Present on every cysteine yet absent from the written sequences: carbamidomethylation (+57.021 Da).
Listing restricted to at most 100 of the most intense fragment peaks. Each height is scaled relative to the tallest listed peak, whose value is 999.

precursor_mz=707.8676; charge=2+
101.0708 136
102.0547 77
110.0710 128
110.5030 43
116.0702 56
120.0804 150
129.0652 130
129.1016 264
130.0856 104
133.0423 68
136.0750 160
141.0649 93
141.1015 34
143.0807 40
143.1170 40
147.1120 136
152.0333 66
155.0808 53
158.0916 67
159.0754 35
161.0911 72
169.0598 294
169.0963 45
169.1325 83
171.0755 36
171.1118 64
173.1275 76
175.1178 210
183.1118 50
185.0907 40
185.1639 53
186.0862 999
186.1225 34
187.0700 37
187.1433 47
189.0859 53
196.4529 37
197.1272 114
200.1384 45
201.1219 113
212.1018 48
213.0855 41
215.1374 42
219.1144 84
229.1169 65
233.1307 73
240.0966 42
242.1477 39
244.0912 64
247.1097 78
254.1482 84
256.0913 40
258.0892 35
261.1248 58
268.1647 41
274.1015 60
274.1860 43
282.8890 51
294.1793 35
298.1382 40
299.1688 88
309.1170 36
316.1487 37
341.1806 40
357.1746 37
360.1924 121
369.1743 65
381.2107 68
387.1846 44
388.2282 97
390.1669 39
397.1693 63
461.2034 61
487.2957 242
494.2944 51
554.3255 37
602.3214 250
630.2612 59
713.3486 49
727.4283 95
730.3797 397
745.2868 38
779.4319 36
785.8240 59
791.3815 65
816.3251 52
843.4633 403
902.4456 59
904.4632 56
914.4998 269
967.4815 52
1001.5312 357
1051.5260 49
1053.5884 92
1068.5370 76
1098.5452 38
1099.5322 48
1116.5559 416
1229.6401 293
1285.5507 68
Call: GQLDSALQDVNVR, 99%
Precursor error: -0.4 ppm
Matched intensity: 55%
Bonds covered: 11 of 12
Measured neutral mass: 1413.721 Da
Peaks accounted for: imm(Q) (101.0708), internal SA-H2O (141.0649), a2 (158.0916), internal SA (159.0754), b2-NH3 (169.0598), y1 (175.1178), b2 (186.0862), internal LD-CO (201.1219), internal LD (229.1169), internal QL (242.1477), internal QD (244.0912), internal DSA-H2O (256.0913), internal DSA (274.1015), y2 (274.1860), internal LDS-H2O (298.1382), b3 (299.1688), internal LDS (316.1487), internal QLD (357.1746), internal LDSA (387.1846), y3 (388.2282), b4-NH3 (397.1693), y4 (487.2957), y5 (602.3214), y6-NH3 (713.3486), y6 (730.3797), y7 (843.4633), y8 (914.4998), y9 (1001.5312), y10-H2O (1098.5452), y10-NH3 (1099.5322), y10 (1116.5559), y11 (1229.6401)

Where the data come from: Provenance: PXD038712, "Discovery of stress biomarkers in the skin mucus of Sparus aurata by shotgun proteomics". organism=Sparus aurata. Sample conditions: material: skin mucus; treatment: hypoxia. enzyme=trypsin. Which instrument? Q Exactive.